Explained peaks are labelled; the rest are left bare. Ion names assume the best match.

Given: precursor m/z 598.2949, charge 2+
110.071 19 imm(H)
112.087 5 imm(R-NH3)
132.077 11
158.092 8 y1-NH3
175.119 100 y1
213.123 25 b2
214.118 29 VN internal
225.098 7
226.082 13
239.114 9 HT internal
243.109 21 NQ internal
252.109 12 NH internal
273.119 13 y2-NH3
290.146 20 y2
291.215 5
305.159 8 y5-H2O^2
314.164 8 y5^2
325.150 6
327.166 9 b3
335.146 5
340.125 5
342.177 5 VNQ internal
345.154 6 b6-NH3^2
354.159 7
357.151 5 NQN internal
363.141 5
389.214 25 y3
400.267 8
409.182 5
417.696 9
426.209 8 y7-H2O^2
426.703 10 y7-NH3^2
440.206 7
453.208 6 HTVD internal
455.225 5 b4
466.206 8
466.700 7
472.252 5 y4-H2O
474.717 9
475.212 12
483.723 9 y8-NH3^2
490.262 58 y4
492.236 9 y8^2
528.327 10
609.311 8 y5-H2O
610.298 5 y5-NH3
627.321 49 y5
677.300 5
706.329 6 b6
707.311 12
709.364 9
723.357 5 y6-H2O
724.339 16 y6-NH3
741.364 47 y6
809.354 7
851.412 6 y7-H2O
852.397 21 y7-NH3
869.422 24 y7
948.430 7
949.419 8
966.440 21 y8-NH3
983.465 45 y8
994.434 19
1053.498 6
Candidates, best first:
1) [Acetyl]-AVNQNHTVDR (confident, 99%)
Modifications: acetylation on the N-terminus | Formula: C48H78N18O18 | Calculated mass: 1194.5741 Da | Mass error: +0.9 ppm | Matched intensity: 76% | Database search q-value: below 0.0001 | Taxon: Mus musculus

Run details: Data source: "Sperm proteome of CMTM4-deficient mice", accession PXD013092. Sample: Mus musculus. Digested with trypsin. MS used: Q Exactive.